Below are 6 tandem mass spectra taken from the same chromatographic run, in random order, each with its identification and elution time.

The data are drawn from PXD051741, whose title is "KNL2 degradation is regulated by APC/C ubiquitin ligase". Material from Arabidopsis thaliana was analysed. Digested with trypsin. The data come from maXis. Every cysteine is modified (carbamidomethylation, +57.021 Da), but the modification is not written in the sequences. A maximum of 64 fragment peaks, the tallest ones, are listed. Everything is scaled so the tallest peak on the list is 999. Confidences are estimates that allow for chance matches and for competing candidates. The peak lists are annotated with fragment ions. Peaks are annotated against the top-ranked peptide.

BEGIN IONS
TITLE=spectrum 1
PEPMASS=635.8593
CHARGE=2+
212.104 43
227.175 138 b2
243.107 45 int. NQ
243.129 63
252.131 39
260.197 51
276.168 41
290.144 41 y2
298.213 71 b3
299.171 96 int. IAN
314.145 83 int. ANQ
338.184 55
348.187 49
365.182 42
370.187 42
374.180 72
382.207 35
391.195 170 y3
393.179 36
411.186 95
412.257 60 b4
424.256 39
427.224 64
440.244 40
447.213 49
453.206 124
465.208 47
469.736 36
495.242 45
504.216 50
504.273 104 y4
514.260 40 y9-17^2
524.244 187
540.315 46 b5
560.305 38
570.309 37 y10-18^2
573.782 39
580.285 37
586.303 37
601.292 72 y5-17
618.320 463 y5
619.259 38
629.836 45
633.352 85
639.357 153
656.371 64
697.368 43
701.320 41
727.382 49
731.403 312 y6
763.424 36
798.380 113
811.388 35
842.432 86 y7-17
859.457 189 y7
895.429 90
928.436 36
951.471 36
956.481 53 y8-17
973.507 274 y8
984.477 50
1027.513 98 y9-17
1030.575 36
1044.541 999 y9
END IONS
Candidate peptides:
#1 IIANQINITDR [99%]
Eluted at 35.8 min

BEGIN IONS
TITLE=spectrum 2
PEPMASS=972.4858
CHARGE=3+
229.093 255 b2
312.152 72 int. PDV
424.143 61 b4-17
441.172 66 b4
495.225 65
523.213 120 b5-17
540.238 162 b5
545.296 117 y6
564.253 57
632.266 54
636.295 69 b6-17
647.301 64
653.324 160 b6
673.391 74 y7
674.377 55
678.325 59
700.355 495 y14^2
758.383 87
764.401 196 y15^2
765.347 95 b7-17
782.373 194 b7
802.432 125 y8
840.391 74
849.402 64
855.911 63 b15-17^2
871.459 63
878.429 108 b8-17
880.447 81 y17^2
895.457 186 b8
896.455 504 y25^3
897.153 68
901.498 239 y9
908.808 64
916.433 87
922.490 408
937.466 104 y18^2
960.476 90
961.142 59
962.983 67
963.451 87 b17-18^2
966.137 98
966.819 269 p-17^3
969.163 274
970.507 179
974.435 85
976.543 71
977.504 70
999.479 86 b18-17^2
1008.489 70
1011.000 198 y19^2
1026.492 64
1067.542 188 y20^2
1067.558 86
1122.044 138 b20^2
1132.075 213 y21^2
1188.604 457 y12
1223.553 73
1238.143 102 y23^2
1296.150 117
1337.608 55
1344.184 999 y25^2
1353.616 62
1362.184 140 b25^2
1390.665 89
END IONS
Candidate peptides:
#1 NNPDVLELFNTMKPNESAVEKPLAASS [99%]
Eluted at 60.8 min

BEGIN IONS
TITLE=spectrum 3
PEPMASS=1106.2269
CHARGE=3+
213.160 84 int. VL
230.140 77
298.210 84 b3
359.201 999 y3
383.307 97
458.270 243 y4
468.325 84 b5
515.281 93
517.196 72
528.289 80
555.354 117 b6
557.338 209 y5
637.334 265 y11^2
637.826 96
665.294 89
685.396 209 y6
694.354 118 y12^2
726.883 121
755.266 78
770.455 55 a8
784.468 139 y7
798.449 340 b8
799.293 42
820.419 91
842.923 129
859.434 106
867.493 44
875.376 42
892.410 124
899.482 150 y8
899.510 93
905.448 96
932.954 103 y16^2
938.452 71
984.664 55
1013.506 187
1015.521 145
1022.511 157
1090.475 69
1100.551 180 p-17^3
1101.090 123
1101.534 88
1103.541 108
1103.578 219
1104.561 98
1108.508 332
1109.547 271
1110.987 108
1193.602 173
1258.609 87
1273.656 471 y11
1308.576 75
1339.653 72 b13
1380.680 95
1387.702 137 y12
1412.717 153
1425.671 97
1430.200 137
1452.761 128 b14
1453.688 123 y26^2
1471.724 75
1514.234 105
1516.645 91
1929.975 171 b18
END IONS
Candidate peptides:
#1 VVVLGSGWSGYSFLSYLNNPNYDVQVVSPR [99%]
Eluted at 76.8 min

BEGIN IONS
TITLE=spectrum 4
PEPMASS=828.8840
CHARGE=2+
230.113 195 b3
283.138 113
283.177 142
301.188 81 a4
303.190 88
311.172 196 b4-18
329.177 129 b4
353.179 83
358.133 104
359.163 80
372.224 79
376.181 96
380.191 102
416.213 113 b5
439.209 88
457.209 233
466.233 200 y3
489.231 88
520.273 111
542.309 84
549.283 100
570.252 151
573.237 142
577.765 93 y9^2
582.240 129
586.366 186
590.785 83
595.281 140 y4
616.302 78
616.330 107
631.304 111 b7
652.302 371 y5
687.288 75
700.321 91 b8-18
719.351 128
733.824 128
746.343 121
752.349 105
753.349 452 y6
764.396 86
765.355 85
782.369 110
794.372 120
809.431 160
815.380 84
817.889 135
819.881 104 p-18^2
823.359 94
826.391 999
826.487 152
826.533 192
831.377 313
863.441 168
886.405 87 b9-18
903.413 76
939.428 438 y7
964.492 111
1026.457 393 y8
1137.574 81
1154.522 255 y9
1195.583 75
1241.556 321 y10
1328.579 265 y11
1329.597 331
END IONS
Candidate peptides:
#1 AASVSSQSWTGEYQR [99%]
Eluted at 31.3 min

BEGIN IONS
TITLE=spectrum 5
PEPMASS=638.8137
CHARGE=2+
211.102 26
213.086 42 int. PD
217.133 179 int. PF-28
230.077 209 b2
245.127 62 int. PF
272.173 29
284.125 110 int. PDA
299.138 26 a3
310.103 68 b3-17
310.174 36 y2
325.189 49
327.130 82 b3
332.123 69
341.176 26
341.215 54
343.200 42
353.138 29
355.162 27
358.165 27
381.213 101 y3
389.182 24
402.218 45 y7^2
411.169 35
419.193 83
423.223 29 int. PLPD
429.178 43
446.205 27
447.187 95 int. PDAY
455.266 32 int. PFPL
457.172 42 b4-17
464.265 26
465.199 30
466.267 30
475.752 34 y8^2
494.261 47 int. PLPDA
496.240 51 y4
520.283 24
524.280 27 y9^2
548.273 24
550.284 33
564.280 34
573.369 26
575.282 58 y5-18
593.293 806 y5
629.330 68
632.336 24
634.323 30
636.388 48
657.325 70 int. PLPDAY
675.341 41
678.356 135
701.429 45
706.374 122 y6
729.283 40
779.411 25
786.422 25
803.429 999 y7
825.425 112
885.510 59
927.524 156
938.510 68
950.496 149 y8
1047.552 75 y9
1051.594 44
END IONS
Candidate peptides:
#1 DNPFPLPDAYK [99%]
Eluted at 52.4 min

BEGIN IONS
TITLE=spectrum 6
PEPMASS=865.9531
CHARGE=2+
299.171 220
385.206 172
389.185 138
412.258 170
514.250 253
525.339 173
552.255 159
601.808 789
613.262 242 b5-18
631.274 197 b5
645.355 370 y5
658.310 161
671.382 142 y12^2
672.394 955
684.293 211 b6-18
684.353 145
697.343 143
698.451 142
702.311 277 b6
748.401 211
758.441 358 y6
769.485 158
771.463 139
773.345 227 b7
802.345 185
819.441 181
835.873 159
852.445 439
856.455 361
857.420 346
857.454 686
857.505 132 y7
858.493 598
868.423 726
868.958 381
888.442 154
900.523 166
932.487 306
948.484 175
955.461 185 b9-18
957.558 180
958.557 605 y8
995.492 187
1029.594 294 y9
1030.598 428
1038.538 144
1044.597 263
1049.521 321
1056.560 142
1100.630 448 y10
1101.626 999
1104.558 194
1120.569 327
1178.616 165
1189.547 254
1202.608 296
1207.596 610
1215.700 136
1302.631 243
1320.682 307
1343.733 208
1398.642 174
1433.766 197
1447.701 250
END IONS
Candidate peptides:
#1 EMEQLAATVIEQQLK [99%]
Probably co-isolated: QAVLLSATEASEMILR [z=2] - b3 299.171, b4 412.258, b5 525.339, y6 748.401, y7 819.441, y8 948.484, y9 1049.521, y10 1120.569, y11 1207.596, y12 1320.682, y13 1433.766
Eluted at 60.0 min